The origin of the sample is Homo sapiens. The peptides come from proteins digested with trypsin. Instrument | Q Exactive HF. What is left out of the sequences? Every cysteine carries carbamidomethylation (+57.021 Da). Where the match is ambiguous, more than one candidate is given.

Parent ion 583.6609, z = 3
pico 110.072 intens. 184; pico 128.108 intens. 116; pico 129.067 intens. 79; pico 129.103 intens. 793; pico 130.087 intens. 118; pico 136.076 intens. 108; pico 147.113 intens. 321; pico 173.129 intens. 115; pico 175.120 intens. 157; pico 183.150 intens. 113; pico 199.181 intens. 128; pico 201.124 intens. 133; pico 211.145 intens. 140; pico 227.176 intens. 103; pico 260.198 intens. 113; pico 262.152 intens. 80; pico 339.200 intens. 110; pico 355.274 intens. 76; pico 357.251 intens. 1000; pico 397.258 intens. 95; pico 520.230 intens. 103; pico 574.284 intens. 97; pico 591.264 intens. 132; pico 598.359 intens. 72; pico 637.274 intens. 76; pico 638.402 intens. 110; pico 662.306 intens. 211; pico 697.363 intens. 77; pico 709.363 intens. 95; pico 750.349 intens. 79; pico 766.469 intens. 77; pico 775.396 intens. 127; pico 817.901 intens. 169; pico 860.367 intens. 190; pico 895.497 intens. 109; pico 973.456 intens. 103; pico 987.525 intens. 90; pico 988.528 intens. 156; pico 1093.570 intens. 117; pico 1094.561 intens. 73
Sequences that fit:
1) KLIQDQQEQIQHLK: 99%
Modifications: none; Monoisotopic mass: 1747.9581 Da; Mass error: +1.6 ppm; Share of listed intensity explained: 36%; Bonds covered: 8 of 13; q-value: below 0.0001; Measured neutral mass: 1747.961 Da; Residues whose order the peaks leave open: K1-I3, Q4-D5, I10-Q11
Peak annotations:
110.07,imm H
129.10,y1-H2O+
130.09,y1-NH3+
147.11,y1+
260.20,y2+
355.27,b3+
397.26,y3+
598.36,b5+
638.40,y5+
766.47,y6+
895.50,y7+
1093.57,b9-H2O+
1094.56,b9-NH3+